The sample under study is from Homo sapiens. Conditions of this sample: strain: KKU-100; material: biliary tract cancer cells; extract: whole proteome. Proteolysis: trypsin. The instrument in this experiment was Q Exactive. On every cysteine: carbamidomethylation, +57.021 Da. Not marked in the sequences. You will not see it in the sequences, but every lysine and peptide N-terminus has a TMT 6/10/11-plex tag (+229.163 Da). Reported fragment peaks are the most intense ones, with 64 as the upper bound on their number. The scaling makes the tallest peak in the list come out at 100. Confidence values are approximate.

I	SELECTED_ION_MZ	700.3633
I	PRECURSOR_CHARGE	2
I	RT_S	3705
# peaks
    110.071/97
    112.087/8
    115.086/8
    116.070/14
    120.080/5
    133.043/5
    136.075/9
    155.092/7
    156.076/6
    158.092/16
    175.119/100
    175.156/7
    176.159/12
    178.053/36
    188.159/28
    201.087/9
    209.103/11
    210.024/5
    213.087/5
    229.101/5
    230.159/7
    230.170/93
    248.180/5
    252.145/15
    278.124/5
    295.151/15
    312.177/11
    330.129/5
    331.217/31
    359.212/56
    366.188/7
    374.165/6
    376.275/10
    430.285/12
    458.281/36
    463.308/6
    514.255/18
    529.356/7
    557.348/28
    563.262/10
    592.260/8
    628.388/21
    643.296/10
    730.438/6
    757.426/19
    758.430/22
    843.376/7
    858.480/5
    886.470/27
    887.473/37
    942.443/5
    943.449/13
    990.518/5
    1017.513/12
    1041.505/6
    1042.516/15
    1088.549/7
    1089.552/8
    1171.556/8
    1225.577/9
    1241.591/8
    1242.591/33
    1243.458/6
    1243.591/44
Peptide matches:
  EVVAEEMAHR | 0.99
Modified residues: only the fixed ones
Matched intensity: 62%
Source protein: Formin-binding protein 1-like (FNBP1L, Q5T0N5)
Protein's organism: Homo sapiens
Neutral mass: 1398.712 Da
Order not fixed by the main ion series: none
Labelled peaks:
y(1): 175.119
H immonium: 110.071
cleaved tag: 230.170
b(1): 359.212
b(2): 458.281
a(1): 331.217
b(3): 557.348
b(6): 886.470
b(4): 628.388
b(5): 757.426
y(4): 514.255
y(1)-NH3: 158.092
y(2)-NH3: 295.151
b(7): 1017.513
a(2): 430.285
int(AH): 209.103
y(2): 312.177
y(5): 643.296
int(AE): 201.087
R-NH3 immonium: 112.087
b(8) isotope: 1089.552
b(8): 1088.549
y(3)-NH3: 366.188
y(7): 843.376
a(3): 529.356
y(9): 1041.505
int(AEE): 330.129
y(8): 942.443
a(6): 858.480